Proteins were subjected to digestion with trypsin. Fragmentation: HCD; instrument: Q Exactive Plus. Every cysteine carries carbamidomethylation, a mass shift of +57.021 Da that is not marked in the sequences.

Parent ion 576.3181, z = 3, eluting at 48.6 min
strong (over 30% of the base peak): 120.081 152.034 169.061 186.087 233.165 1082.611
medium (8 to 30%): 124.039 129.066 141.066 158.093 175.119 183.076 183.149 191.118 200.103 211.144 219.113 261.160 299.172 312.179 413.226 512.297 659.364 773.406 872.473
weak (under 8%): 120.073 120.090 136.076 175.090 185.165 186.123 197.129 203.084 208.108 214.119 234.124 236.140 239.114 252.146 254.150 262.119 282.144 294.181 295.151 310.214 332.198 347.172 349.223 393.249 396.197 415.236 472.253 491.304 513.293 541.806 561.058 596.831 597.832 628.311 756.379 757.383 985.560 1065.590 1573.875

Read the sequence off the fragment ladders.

Precursor (3+) at m/z 576.3181: neutral mass 1725.932 Da.

Reading from the C-terminal end, the y series starts at water plus a proton (19.018):
y1 175.119: +156.101 = R
y2 312.179: +137.060 = H
y3 413.226: +101.047 = T
y4 512.297: +99.071 = V
y5 659.364: +147.067 = F
y6 773.406: +114.042 = N
y7 872.473: +99.067 = V
y8 985.560: +113.087 = L/I
y9 1082.611: +97.051 = P
Last y ion to whole peptide (MH+): 644.33 = an unassigned stretch

b-ion ladder, read starting at the N-terminus, from a single proton (1.007):
b2 186.087: +185.080 = a gap that may be A + N, or G + Q (this step gives no order)
b3 299.172: +113.085 = L/I

The complement of y 1082.611 lies 346.16 from b 299.172: an unassigned stretch

These singly charged ions give only part of the sequence: (185.080 Da)L(346.16 Da)PLVNFVTHR. Mass does not tell L from I, so L stands for either.

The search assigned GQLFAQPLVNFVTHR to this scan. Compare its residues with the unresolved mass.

185.080 Da is GQ, whose residues add up to 185.080.
346.16 Da is FAQ, whose residues add up to 346.164.
Whole peptide: calculated 1725.931 Da, measured 1725.932.

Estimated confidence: 99%
Ion assignments:
y1: 175.12
y2: 312.18
y3: 413.23
y4: 512.30
y5: 659.36
y6: 773.41
y7: 872.47
y8: 985.56
y9: 1082.61
y9^2+: 541.81
b2: 186.09
b3: 299.17
y2-17: 295.15
y3-17: 396.20
y6-17: 756.38
y9-17: 1065.59
y10-18^2+: 596.83
b2-17: 169.06
b3-17: 282.14
b6-17: 628.31
a2: 158.09
int(PL-28): 183.15
int(VN-28): 186.12
int(FA-28): 191.12
int(AQ): 200.10
int(PL): 211.14
int(VN): 214.12
int(FA): 219.11
int(LF-28): 233.17
int(NF-28): 234.12
int(TH): 239.11
int(LF): 261.16
int(NF): 262.12
int(PLV): 310.21
int(LFA): 332.20
int(FAQ): 347.17
Imm-F: 120.08